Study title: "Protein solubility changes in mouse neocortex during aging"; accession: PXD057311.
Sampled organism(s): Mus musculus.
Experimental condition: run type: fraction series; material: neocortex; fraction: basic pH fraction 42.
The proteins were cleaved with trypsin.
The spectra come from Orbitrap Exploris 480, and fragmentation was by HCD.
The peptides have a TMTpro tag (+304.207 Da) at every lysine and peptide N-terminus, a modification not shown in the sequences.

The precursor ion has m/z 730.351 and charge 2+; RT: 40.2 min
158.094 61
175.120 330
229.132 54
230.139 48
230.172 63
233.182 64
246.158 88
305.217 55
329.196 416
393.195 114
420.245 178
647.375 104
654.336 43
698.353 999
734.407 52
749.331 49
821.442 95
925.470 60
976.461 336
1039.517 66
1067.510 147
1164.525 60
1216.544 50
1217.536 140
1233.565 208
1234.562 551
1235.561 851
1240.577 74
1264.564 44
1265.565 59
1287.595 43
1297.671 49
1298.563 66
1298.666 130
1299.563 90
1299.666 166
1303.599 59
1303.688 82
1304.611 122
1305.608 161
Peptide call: DLNSSMDM(+15.99)AR, almost certain
Elemental formula: C51[13C]7H99N15[15N]2O22S2
Theoretical neutral mass: 1458.6768 Da
Share of listed intensity explained: 49%
Bonds covered: 7 of 9
Species: Mus musculus
Order taken from the database: L2-N3, M6-D7
Fragment ions: 698.353 is parent-CH4SO^2, 329.196 is y3-CH4SO, 976.461 is y9-CH4SO, 175.120 is y1, 420.245 is b1, 1067.510 is b7, 393.195 is y3, 647.375 is b3, 821.442 is b5, 246.158 is y2, 1039.517 is a7, 158.094 is y1-NH3, 305.217 is cleaved tag, 229.132 is y2-NH3, 734.407 is b4, 749.331 is y7-CH4SO